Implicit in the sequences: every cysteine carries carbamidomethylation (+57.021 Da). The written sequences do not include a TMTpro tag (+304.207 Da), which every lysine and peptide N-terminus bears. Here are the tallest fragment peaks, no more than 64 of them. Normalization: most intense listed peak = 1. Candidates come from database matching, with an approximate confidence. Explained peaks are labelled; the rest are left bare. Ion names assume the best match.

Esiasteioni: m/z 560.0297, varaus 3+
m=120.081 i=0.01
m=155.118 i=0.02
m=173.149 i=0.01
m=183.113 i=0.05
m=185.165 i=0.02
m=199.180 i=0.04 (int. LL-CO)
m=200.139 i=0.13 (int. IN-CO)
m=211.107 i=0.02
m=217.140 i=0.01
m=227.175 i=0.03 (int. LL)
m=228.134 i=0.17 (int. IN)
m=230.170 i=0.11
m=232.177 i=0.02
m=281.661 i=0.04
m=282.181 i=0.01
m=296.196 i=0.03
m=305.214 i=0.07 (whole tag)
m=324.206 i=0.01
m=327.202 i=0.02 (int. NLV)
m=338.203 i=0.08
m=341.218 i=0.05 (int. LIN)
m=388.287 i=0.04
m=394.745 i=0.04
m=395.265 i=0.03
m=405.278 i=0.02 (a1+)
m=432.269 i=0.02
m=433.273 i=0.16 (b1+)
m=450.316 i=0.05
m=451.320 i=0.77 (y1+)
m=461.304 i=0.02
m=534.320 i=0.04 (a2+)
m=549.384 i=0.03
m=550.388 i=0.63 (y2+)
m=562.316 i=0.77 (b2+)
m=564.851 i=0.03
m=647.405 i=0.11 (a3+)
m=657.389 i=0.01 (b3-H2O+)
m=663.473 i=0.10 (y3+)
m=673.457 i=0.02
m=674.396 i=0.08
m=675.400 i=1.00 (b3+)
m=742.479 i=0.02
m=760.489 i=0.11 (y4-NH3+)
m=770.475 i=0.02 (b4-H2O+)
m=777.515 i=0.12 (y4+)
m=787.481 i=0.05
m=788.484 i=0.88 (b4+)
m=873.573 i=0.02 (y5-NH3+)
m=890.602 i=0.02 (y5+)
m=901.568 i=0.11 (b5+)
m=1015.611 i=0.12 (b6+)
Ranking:
1) QELLINLVK: 99%
Modified residues: only the fixed ones | Matched intensity: 86% | Backbone bonds with an ion: 8 of 8 | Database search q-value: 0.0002 | From protein: Alpha-fetoprotein (Afp, P02772) | Taxon: Mus musculus | Measured neutral mass: 1677.067 Da | Stretches of unproven order: none

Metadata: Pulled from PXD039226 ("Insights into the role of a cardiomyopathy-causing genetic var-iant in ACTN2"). The specimen is from Mus musculus. Sample details: strain: C57BL/6J; material: embryonic heart ventricle; time: embryonic day 15.5; multiplexed genotypes: wild type and homozygous Actn2 p.Met228Thr (6 each). Enzymatic digestion was performed using trypsin. Data acquired on Q Exactive HF.